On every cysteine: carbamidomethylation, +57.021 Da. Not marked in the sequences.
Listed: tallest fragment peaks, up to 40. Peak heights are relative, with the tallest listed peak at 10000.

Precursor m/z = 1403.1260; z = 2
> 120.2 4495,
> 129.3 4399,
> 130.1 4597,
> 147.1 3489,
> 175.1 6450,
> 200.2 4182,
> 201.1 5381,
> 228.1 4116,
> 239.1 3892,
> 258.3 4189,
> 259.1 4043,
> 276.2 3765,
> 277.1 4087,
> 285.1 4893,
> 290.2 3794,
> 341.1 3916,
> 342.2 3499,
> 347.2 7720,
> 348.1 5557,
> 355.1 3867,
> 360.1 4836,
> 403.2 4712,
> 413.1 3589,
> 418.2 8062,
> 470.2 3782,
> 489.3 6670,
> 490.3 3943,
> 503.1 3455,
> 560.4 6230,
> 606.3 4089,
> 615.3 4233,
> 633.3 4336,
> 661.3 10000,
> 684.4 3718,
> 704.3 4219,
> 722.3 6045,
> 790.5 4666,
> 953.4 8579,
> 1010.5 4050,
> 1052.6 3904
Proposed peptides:
* SGFEETAEAM(ox)YLTSGYVYETAAAAEK (strong)
Mods: oxidation on M10
Molecular formula: C123H181N27O46S
Calculated monoisotopic mass: 2804.2375 Da
Precursor mass error: -0.0 ppm
Share of listed intensity explained: 45%
Backbone bonds with an ion: 11 of 25
From protein: O-succinylhomoserine sulfhydrylase (metZ, I7FEA6)
Location: 32-57
Protein's organism: Mycolicibacterium smegmatis
Neutral mass: 2804.237 Da
Order not fixed by the main ion series: S1-A7, E8-Y16
Assignments:
y(7)	661.3
y(9)	953.4
y(4)	418.2
y(3)	347.2
y(5)	489.3
y(6)	560.4
b(7)	722.3
b(4)-H2O	403.2
y(8)	790.5
imm F	120.2
b(6)-H2O	633.3
b(7)-H2O	704.3
y(10)	1052.6
y(2)	276.2
y(1)	147.1

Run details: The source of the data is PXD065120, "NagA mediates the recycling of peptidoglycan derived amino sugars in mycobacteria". The sample was obtained from Mycolicibacterium smegmatis. Conditions of this sample: material: whole cells; medium: Middlebrook 7H9; time: mid-exponential phase (OD600 0.8); genotype: nagA deletion mutant. Digested with trypsin. Acquired on Orbitrap Fusion. Expect fragment mass errors of up to 0.5 m/z.